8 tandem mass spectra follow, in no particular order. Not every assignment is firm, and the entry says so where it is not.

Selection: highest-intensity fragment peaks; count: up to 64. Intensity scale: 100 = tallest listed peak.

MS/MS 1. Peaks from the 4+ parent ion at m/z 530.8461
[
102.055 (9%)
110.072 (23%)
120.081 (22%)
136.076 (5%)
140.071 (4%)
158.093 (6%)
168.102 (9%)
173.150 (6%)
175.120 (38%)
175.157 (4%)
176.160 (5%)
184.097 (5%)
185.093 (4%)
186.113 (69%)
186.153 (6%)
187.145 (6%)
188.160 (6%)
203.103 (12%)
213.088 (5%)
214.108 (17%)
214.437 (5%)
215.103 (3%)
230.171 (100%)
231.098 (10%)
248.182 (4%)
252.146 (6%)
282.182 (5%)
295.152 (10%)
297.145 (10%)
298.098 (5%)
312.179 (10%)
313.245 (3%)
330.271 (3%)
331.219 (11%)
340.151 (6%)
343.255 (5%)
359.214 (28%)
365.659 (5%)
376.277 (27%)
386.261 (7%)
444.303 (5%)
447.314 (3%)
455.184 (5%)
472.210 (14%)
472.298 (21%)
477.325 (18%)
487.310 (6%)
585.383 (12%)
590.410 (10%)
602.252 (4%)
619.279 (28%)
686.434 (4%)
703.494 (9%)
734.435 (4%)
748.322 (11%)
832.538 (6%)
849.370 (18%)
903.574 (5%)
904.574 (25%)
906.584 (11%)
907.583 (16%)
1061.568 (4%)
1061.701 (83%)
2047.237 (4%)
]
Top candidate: (tmt)-IK(tmt)DLMK(tmt)NITK(tmt)
Assignment confidence: 75%
Next best: another sequence or form, probability 25%
Annotated peaks:
230.171: whole tag
343.255: b1
376.277: y1
477.325: y2
590.410: y3

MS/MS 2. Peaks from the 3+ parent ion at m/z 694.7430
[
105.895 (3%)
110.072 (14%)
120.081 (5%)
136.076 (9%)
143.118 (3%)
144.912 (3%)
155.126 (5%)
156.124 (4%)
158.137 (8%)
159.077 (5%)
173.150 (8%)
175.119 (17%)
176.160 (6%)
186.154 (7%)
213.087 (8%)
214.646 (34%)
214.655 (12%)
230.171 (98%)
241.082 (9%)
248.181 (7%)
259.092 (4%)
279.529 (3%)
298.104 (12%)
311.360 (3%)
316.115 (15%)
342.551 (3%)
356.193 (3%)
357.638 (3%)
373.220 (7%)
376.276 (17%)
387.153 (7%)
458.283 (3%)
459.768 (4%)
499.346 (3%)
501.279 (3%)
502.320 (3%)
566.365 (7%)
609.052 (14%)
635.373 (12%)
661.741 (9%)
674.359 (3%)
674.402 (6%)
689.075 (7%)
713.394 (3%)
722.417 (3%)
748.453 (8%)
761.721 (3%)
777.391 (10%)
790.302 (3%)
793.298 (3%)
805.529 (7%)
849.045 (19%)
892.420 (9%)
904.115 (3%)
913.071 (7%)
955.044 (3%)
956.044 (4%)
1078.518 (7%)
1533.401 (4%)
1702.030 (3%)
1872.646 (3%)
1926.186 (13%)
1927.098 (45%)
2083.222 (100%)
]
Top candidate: unidentified

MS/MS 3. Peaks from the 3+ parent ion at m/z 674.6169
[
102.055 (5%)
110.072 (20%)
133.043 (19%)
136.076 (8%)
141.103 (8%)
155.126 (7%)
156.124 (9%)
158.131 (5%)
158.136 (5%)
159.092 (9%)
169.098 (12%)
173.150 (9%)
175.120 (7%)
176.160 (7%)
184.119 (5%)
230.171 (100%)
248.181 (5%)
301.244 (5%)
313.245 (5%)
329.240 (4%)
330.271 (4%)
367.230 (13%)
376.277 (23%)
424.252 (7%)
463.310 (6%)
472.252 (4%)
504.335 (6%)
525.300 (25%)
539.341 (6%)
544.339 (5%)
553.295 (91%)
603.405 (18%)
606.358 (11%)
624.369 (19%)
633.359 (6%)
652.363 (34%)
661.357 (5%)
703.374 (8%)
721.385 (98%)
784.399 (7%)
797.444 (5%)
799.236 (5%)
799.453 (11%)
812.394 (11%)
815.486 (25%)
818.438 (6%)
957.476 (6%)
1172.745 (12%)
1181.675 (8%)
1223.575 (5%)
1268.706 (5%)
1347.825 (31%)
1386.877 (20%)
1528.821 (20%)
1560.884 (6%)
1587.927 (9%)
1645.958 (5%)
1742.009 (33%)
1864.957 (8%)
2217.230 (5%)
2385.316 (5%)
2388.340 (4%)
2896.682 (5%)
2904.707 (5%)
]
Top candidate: none found

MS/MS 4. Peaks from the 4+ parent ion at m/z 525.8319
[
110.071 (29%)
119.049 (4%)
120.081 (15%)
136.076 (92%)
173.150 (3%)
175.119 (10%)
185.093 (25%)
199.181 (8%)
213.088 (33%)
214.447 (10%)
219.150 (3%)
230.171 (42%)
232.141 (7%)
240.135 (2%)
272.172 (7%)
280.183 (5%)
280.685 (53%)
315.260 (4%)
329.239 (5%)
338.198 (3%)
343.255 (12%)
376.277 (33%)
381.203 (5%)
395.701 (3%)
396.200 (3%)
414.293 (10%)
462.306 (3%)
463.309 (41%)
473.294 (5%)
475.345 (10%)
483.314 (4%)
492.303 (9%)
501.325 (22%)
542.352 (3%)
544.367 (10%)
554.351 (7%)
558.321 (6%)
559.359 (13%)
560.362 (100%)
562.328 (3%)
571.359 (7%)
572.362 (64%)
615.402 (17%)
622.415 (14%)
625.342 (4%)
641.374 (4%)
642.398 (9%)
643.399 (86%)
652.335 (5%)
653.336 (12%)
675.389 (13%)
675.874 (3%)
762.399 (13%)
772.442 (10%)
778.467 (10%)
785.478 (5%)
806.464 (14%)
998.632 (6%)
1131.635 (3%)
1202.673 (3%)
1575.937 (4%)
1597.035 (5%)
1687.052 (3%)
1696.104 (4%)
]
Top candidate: none found

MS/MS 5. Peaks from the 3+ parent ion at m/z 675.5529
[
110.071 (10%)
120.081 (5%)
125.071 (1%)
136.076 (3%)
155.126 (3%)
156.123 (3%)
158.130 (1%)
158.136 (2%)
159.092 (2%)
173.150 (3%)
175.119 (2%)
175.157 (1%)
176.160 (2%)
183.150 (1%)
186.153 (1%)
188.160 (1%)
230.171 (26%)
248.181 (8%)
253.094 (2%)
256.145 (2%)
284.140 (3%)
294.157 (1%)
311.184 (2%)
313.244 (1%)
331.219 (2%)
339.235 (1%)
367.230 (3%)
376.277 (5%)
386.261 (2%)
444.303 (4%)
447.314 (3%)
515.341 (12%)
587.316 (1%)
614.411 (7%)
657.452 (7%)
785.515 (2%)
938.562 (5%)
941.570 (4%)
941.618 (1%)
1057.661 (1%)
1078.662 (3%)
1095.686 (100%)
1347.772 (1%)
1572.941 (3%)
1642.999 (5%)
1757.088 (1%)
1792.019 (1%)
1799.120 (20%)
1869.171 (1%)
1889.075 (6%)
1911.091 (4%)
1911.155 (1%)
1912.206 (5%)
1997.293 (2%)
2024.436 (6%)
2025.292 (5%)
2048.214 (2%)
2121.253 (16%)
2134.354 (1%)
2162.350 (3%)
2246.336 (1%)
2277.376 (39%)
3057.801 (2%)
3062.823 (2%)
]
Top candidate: unidentified

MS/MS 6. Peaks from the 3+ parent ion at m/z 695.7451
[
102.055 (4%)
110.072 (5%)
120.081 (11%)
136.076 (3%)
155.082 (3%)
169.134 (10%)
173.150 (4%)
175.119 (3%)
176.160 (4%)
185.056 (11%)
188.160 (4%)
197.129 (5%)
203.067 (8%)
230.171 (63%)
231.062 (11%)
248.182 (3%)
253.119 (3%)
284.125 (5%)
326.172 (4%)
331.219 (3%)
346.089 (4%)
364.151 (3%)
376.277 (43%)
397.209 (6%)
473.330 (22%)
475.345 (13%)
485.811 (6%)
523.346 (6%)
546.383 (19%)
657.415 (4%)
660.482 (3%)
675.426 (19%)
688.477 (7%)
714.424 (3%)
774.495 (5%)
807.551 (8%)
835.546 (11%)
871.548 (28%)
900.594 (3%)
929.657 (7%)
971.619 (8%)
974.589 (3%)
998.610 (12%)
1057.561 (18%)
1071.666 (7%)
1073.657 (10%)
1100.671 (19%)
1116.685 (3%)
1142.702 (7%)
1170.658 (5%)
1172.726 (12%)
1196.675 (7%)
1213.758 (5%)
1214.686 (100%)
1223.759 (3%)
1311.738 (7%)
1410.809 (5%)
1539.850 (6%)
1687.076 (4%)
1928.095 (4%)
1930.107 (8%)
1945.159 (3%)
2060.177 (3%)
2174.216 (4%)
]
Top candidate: not identified

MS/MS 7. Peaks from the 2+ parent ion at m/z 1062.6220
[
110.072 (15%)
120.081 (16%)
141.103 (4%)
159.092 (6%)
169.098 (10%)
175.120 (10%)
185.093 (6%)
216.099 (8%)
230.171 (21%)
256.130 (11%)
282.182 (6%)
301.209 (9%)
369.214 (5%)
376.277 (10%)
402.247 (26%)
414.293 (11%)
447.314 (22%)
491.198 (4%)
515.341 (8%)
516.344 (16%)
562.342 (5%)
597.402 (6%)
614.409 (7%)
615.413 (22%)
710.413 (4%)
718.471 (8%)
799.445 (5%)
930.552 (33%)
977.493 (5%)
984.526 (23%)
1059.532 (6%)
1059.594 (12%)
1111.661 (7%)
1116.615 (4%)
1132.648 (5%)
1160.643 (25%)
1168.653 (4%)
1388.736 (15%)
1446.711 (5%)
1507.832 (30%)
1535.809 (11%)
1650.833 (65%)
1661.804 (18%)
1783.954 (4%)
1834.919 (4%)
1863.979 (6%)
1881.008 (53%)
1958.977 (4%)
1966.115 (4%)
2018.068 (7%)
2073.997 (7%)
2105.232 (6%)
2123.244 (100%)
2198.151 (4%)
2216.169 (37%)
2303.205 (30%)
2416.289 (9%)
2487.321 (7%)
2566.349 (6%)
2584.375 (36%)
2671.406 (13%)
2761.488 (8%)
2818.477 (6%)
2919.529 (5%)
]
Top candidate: no confident match

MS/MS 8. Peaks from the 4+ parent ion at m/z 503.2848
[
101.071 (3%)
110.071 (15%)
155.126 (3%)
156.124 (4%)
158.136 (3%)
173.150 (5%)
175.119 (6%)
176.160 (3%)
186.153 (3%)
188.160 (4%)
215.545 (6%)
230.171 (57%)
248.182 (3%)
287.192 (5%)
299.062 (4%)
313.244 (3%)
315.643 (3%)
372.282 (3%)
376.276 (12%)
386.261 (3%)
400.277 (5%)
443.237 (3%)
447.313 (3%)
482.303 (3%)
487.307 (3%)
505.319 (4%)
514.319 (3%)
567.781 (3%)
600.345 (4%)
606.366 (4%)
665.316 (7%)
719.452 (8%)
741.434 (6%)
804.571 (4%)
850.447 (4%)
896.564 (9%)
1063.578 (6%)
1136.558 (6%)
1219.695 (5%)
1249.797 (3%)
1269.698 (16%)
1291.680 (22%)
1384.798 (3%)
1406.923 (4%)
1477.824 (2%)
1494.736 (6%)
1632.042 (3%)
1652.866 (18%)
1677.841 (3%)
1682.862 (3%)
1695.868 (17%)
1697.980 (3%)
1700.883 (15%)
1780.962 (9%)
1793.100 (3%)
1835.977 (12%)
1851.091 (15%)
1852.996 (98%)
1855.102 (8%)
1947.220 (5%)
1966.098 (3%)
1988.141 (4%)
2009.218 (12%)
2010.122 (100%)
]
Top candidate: unidentified

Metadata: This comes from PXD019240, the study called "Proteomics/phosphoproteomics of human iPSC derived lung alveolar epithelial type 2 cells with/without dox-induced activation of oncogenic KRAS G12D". Sample from Homo sapiens. For digestion, trypsin was used. Instrument: Q Exactive HF-X. Multiply charged fragments may be listed at their singly charged m/z, since the data were charge-deconvoluted.